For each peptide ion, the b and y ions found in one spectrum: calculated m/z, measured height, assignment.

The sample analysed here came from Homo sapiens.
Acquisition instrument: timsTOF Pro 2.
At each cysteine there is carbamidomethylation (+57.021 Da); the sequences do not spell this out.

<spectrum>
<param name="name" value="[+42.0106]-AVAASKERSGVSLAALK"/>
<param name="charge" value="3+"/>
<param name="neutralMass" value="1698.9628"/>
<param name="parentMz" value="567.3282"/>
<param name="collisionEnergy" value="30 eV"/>
<peak_mz>260.197 331.234 350.187 402.271 423.258 501.309 593.315 602.387 673.394 685.375 720.894 777.436 999.522 1369.743 1416.817</peak_mz>
<rel_int>717 464 294 723 535 329 511 999 429 599 540 400 264 464 53</rel_int>
<ion>"y2" "y3" "b7^2" "y4" "y9^2" "y10^2" "b12^2" "y6" "y13^2" "b14^2" "b15^2" "b16^2" "b10" "b14" "y14"</ion>
</spectrum>

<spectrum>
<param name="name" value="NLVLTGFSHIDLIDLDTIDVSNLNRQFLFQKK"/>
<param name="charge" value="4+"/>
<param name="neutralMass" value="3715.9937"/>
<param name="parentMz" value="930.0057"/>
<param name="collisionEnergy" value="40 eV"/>
<peak_mz>275.208 327.203 440.287 655.859 925.518 976.042 1033.555 1082.599 1260.695</peak_mz>
<rel_int>377 974 339 999 113 377 716 245 402</rel_int>
<ion>"y2" "b3" "b4" "b12^2" "y15^2" "y16^2" "y17^2" "b10" "y21^2"</ion>
</spectrum>

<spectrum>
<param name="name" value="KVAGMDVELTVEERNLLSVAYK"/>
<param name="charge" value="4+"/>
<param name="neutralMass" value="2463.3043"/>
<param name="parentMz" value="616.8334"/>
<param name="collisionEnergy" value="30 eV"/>
<peak_mz>310.176 356.229 381.213 480.282 487.270 532.317 567.314 596.838 602.297 661.359 680.398 701.350 701.365 710.893 761.417 817.959 830.408 882.481 907.525 949.506 989.528 1055.048 1192.668</peak_mz>
<rel_int>336 244 302 260 287 290 217 260 461 296 202 351 229 541 999 412 345 306 27 232 406 327 315</rel_int>
<ion>"y2" "b4" "y3" "y4" "b5" "y9^2" "y5" "y10^2" "b6" "y11^2" "y6" "b13^2" "b7" "y12^2" "y13^2" "y14^2" "b8" "y15^2" "y8" "b17^2" "y17^2" "y18^2" "y10"</ion>
</spectrum>

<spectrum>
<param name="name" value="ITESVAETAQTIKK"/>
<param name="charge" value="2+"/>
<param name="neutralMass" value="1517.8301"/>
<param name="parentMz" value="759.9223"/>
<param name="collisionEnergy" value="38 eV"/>
<peak_mz>431.214 489.340 530.282 617.398 688.435 730.362 789.483 918.525 989.563 1088.631 1175.663 1304.706</peak_mz>
<rel_int>999 788 852 669 614 788 944 852 532 513 788 614</rel_int>
<ion>"b4" "y4" "b5" "y5" "y6" "b7" "y7" "y8" "y9" "y10" "y11" "y12"</ion>
</spectrum>

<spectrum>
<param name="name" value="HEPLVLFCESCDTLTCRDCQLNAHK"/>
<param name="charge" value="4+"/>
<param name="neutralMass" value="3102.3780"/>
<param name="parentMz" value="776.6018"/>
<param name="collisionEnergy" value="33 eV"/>
<peak_mz>267.109 288.661 345.203 418.737 477.246 498.752 563.273 571.280 576.314 606.790 651.296 686.805 689.398 701.819 710.394 758.361 808.885 836.466 851.384 866.399 870.425 901.908 946.414 981.923 989.930 996.497 1054.451 1125.540 1134.467 1208.001 1212.572 1264.543 1402.631</peak_mz>
<rel_int>375 362 256 528 450 434 237 359 771 381 456 234 999 281 309 465 247 602 209 459 281 234 543 272 425 144 450 128 250 200 253 297 106</rel_int>
<ion>"b2" "b5^2" "b6^2" "b7^2" "b4" "b8^2" "b9^2" "y9^2" "b5" "b10^2" "y10^2" "b11^2" "b6" "y11^2" "y6" "y12^2" "y13^2" "b7" "b14^2" "y14^2" "y7" "b15^2" "y15^2" "b16^2" "y16^2" "b8" "y17^2" "b9" "y18^2" "y19^2" "b10" "y20^2" "y11"</ion>
</spectrum>

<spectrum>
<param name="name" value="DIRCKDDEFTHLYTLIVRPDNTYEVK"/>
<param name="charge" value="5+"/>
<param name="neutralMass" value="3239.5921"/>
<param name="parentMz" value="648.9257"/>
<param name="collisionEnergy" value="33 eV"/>
<peak_mz>246.181 337.176 375.224 385.219 394.690 452.203 483.232 516.724 538.287 545.250 590.259 610.817 639.335 640.782 667.359 673.345 709.312 723.901 753.378 765.854 774.425 788.372 847.386 855.957 868.405 897.909 903.399 912.499 954.451 965.457 1010.993 1031.552 1032.442 1060.528 1105.086 1121.559 1138.578 1169.608 1179.510 1220.627 1280.558 1352.163 1417.616</peak_mz>
<rel_int>177 222 123 72 672 353 114 94 114 124 121 519 45 161 168 82 999 411 171 226 872 107 104 673 227 81 55 201 196 124 65 109 47 67 57 97 84 53 39 20 119 45 59</rel_int>
<ion>"y2" "b5^2" "y3" "b3" "b6^2" "b7^2" "y8^2" "b8^2" "y4" "b4" "b9^2" "y10^2" "y5" "b10^2" "y11^2" "b5" "b11^2" "y12^2" "y6" "b12^2" "y13^2" "b6" "b13^2" "y14^2" "y7" "b14^2" "b7" "y15^2" "b15^2" "y8" "b16^2" "y17^2" "b8" "b17^2" "y18^2" "y9" "b18^2" "y19^2" "b9" "y10" "b10" "b22^2" "b11"</ion>
</spectrum>

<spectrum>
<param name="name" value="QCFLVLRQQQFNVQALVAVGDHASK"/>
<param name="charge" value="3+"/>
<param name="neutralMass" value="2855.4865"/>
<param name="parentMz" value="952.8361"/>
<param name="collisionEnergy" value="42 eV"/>
<peak_mz>436.165 442.235 442.241 523.284 549.249 557.268 587.313 598.325 614.289 648.317 713.358 724.877 761.401 784.395 831.433 883.463 895.462 917.503 930.981 996.547 1037.057 1048.553 1067.584 1105.095 1154.630 1173.620 1195.643 1284.706 1355.698 1661.858</peak_mz>
<rel_int>594 569 272 790 405 664 917 999 190 569 594 607 424 303 519 696 809 70 967 626 392 455 209 436 424 670 215 550 715 879</rel_int>
<ion>"b3" "y9^2" "y4" "b8^2" "b4" "y5" "b9^2" "y12^2" "y6" "b5" "y7" "b11^2" "b6" "y8" "b13^2" "y9" "b14^2" "b7" "b15^2" "y10" "b17^2" "y19^2" "y11" "y20^2" "y21^2" "b9" "y12" "y23^2" "b24^2" "b13"</ion>
</spectrum>

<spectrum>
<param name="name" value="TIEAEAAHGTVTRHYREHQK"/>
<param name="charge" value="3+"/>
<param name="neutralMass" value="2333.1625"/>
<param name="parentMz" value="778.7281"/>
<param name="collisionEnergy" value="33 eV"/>
<peak_mz>344.182 412.230 415.219 544.261 686.336 756.395 824.924 860.443 960.483 961.977 996.001 997.496 1060.523 1117.065</peak_mz>
<rel_int>417 529 276 470 179 567 407 306 417 689 485 407 999 315</rel_int>
<ion>"b3" "y3" "b4" "b5" "b7" "y12^2" "y13^2" "y14^2" "y16^2" "b17^2" "y17^2" "y7" "y18^2" "y19^2"</ion>
</spectrum>

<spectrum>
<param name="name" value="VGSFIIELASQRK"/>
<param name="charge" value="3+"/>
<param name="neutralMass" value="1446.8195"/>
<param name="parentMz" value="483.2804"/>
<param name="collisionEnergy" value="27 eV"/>
<peak_mz>303.214 351.716 416.238 472.780 504.282 518.305 529.322 589.342 602.856 617.366 646.372 651.364 674.883 702.426 831.468 859.492 930.529 944.552 1057.636 1204.705</peak_mz>
<rel_int>442 135 480 504 351 519 629 600 370 437 619 403 999 480 384 144 298 178 322 293</rel_int>
<ion>"y2" "y6^2" "y7^2" "y8^2" "b5" "y4" "y9^2" "y5" "y10^2" "b6" "y11^2" "b12^2" "y12^2" "y6" "y7" "b8" "b9" "y8" "y9" "y10"</ion>
</spectrum>

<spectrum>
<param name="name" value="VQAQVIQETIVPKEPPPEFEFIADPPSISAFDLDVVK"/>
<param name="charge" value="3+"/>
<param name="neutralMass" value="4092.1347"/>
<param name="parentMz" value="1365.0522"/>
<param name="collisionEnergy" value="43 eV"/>
<peak_mz>246.181 345.250 639.382 688.388 694.377 767.441 835.456 843.951 896.484 906.493 993.525 1066.075 1110.615 1204.131 1209.684 1260.673 1265.641 1290.694 1296.191 1353.705 1387.747 1442.736 1502.774 1563.874 1663.858</peak_mz>
<rel_int>433 541 445 592 604 356 452 382 305 782 83 528 312 827 611 369 458 439 573 999 662 630 140 255 623</rel_int>
<ion>"y2" "y3" "b6" "y6" "y13^2" "b7" "y7" "y16^2" "b8" "y8" "y9" "b19^2" "b10" "b21^2" "b11" "b22^2" "y23^2" "y12" "b23^2" "b24^2" "y13" "y26^2" "y14" "b14" "y30^2"</ion>
</spectrum>